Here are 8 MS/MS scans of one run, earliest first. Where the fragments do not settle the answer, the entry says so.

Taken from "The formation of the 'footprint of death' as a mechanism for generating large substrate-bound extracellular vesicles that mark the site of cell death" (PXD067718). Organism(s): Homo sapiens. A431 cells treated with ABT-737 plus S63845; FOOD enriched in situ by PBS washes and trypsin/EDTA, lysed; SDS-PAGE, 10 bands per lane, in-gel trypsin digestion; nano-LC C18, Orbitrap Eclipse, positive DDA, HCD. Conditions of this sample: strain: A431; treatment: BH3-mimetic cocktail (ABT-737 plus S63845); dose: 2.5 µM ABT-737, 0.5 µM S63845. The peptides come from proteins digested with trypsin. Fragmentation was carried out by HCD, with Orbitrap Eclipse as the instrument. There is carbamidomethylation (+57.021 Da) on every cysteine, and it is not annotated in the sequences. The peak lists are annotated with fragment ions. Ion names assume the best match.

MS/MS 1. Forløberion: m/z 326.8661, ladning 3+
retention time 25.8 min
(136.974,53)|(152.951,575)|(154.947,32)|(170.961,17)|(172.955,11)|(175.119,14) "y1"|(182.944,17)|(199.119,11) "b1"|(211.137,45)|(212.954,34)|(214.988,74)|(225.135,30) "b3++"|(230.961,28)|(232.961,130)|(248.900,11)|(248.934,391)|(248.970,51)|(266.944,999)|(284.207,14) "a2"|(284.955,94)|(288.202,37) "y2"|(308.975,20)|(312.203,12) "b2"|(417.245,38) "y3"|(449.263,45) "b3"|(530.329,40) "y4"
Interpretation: [Acetyl]-RIHLELR
How sure: very weak, 30%
Other candidates: none close

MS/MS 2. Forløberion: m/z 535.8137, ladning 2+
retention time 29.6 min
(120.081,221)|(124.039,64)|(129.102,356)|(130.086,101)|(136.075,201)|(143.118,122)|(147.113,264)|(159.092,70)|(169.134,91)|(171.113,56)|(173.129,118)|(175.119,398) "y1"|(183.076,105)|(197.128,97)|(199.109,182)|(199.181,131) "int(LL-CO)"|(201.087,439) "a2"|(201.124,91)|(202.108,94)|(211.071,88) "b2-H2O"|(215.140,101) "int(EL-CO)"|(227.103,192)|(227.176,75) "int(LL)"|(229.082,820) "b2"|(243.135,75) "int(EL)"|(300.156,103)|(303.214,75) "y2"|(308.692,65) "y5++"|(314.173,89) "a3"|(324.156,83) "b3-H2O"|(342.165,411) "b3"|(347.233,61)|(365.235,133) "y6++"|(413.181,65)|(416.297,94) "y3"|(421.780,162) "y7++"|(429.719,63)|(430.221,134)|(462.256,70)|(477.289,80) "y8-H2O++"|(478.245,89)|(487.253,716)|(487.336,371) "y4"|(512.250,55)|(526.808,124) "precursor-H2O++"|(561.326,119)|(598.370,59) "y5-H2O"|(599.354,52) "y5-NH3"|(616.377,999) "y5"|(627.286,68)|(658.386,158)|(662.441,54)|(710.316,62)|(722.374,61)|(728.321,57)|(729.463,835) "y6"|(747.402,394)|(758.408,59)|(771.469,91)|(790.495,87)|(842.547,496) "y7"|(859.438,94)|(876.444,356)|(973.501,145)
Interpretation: [Acetyl]-GELLEAIKR
How sure: moderate, 80%
Other candidates: none close

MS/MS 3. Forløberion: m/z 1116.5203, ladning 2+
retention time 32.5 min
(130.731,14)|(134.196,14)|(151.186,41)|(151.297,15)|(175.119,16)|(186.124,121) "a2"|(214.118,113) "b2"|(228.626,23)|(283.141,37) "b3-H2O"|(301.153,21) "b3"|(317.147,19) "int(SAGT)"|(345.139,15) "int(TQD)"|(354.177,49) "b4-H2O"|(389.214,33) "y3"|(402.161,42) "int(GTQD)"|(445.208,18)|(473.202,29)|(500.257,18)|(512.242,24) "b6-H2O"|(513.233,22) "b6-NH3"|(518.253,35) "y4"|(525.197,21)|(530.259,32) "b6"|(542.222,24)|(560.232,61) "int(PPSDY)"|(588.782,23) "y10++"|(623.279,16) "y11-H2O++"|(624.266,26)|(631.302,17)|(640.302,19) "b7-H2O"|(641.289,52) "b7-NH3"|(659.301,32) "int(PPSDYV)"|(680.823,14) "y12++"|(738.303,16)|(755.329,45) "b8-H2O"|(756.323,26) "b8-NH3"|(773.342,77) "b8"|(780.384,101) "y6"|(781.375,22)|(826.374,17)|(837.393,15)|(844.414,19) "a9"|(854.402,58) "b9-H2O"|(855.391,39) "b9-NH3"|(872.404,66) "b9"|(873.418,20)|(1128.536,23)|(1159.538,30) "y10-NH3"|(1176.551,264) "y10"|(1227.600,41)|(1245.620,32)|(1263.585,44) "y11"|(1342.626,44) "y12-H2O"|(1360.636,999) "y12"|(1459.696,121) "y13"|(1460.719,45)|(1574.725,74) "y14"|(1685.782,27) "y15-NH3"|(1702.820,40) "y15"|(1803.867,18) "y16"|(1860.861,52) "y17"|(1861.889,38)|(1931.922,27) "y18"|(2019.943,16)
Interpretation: NVSAGTQDVPSPPSDYVERVD
How sure: very strong, 99%
Other candidates: none close
Mods: none; Precursor error: -3.7 ppm; Bond coverage: 13 of 20; Order taken from the database: N1-V2, P12-D15, Y16-V17, R19-D21

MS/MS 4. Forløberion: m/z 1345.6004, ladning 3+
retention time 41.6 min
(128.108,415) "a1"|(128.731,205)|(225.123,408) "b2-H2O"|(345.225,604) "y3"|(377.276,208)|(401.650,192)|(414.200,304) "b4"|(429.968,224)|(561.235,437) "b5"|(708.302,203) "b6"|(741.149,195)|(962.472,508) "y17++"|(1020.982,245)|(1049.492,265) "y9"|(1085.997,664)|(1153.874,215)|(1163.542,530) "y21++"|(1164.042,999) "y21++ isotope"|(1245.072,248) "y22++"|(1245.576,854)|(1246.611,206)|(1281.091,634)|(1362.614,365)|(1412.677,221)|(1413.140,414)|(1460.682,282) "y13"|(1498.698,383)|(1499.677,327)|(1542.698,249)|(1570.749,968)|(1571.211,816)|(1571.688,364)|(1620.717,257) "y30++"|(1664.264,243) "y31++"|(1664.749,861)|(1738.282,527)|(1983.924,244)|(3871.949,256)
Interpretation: [Acetyl]-LSGNM[Oxidation]FSTGSGNTYAYGVMDSGYRPNLSPEEAYDLGR
How sure: weak, 40%
Other candidates: none close

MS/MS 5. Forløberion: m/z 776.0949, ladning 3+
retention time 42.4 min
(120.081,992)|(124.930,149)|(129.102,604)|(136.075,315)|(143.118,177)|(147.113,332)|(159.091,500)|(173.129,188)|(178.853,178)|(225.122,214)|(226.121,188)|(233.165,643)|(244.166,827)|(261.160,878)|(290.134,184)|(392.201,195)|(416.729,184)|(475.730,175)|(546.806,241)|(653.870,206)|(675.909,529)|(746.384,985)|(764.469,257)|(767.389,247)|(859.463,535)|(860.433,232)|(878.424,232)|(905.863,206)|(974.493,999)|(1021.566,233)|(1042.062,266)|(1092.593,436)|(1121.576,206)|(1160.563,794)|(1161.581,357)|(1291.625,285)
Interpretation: unidentified

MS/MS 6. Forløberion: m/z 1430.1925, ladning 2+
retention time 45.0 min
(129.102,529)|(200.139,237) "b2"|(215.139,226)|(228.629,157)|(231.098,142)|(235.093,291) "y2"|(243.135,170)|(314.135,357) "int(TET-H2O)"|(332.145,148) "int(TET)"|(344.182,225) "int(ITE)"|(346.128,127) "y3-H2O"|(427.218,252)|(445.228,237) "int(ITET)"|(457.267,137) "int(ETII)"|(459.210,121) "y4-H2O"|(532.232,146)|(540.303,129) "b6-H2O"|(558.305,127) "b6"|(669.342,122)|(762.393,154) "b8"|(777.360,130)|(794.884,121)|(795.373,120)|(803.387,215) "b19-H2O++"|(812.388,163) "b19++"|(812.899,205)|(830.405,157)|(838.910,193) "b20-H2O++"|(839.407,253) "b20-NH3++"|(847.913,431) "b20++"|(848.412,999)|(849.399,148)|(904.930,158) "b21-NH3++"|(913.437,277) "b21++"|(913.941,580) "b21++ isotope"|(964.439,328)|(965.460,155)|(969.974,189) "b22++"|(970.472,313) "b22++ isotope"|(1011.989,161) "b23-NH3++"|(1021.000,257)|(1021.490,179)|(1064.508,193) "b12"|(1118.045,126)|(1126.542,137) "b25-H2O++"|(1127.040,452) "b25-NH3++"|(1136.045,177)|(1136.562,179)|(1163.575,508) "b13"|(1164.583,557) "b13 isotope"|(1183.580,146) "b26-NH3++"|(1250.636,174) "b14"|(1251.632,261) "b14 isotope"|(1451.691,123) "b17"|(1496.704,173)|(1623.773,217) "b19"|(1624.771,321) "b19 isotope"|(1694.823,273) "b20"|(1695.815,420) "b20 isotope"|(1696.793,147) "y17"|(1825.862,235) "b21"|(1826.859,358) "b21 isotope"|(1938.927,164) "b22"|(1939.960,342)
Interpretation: KAPGFGGFGSSAVSGGSTAAMITETIIETD
How sure: strong, 90%
Other candidates: none close
Mods: none; Precursor error: +2.1 ppm; Bond coverage: 12 of 29; Order taken from the database: K1-A2, P3-G6, G7-F8, G9-A12, G15-S17, T18-A19, T23-E28, T29-D30

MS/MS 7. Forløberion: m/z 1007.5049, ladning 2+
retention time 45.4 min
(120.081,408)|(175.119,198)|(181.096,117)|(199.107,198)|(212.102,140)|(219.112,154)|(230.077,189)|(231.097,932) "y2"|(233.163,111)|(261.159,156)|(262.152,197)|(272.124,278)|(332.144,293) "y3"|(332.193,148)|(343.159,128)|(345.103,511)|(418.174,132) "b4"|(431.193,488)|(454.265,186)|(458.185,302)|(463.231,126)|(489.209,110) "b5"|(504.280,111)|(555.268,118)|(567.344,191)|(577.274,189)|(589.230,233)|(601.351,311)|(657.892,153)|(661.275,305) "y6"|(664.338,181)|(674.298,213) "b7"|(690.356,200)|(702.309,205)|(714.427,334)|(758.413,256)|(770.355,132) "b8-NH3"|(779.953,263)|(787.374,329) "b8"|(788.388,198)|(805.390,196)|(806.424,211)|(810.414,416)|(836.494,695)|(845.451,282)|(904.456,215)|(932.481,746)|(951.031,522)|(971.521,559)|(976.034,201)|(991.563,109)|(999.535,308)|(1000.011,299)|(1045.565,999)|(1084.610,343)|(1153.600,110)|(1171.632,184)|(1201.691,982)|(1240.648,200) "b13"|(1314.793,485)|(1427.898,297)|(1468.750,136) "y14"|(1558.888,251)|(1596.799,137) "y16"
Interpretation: AM[Oxidation]QAAGQIPATALLPTMTPD
How sure: weak, 60%
Other candidates: none close

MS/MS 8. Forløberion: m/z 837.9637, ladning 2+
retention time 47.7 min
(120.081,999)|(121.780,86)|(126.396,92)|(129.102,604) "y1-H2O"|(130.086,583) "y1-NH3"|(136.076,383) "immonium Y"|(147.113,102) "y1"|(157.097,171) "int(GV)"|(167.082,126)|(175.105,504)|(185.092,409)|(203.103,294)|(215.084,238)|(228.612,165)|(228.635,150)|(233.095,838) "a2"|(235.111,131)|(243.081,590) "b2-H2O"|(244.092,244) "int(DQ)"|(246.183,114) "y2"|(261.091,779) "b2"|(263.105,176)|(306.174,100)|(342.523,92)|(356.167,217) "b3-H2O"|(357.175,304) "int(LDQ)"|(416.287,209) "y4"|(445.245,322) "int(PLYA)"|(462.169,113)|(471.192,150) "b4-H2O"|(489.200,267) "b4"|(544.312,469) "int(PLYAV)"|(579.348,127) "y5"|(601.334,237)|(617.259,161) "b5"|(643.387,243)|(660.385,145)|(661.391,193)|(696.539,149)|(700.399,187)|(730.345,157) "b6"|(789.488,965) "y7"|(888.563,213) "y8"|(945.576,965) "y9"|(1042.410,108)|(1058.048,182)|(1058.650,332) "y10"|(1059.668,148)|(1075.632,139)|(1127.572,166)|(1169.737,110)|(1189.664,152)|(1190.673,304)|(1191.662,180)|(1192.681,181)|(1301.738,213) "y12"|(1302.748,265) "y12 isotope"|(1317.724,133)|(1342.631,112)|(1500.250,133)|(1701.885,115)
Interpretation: [Acetyl]-SMLDQLGVPLYAVVK
How sure: moderate, 80%
Other candidates: none close